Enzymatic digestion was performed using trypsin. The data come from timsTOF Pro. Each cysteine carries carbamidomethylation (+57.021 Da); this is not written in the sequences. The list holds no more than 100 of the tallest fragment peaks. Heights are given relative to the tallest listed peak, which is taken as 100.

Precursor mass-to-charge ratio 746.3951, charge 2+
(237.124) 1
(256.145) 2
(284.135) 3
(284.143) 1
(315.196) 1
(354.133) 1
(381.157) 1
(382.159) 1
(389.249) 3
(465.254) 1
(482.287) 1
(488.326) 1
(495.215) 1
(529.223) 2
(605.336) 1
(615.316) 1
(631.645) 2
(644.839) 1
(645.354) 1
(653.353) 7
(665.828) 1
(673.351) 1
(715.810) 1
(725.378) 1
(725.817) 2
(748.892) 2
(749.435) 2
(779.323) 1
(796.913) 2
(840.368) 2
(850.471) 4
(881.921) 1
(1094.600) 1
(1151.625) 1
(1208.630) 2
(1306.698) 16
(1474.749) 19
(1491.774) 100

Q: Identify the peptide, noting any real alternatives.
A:
1. WPGGMLTNFVTIR - 99%

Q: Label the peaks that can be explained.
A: a2 = 256.15, b2 = 284.14, y3 = 389.25, y8^2 = 482.29, y4 = 488.33, b5 = 529.22, y12-NH3^2 = 644.84, y12^2 = 653.35, y6 = 749.44, b8-NH3 = 840.37, y7 = 850.47, y9 = 1094.60, y10 = 1151.63, y11 = 1208.63, parent = 1491.77

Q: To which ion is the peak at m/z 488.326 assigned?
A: You are looking at y4 at m/z 488.326, which corresponds to the last 4 residues (VTIR), charge 1+.

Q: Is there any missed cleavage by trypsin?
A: No missed sites.